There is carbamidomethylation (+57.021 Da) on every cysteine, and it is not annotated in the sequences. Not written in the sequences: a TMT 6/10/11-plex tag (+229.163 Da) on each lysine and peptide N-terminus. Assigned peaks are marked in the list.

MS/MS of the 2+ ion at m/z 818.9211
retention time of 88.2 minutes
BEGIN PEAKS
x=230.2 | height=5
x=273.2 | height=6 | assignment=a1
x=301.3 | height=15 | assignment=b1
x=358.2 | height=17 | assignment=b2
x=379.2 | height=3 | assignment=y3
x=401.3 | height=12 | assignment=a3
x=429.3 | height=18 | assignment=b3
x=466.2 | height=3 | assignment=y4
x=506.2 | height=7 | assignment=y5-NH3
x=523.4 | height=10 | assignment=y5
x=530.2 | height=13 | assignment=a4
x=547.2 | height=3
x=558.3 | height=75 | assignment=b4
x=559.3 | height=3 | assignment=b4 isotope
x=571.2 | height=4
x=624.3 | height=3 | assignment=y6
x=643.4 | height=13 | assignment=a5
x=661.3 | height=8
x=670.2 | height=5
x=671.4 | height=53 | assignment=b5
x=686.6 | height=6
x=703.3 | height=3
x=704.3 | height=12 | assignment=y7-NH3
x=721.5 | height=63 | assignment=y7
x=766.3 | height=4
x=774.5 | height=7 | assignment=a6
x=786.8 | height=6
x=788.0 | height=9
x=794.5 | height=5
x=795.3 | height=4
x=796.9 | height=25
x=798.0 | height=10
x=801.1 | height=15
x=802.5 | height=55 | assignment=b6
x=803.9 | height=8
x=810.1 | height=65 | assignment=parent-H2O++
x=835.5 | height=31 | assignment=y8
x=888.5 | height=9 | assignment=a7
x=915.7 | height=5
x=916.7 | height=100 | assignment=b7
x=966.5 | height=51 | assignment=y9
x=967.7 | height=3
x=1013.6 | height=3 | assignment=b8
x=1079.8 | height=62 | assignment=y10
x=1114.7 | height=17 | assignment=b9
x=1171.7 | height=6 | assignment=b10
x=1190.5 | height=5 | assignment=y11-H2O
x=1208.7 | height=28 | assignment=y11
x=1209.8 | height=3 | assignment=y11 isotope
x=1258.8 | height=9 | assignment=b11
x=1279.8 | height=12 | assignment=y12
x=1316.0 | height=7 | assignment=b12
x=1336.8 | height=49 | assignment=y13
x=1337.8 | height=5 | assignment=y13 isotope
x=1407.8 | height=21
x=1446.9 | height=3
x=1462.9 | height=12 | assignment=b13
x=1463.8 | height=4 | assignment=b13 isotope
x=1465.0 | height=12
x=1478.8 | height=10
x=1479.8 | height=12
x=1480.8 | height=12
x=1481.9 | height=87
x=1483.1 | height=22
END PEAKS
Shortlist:
1) AGAEIMNPTGSGFR - 99%
Formula: C67[13C]4H114N19[15N]O22S
Explained intensity: 74%
Organism: Paratrimastix pyriformis
Observed mass: 1635.828 Da
Residues whose order the peaks leave open: none

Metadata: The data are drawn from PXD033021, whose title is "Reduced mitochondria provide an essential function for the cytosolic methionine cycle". Sampled organism(s): Paratrimastix pyriformis. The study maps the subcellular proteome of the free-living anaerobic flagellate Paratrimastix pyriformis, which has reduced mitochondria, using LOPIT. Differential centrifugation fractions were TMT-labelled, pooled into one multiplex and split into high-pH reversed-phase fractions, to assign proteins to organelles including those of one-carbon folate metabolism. Sample details: material: cells; tmt channels: differential centrifugation subcellular fractions (LOPIT). Cleaved with trypsin. Fragmentation: CID; instrument: Orbitrap Fusion. Fragment masses are of low resolution, good to about 0.5 m/z.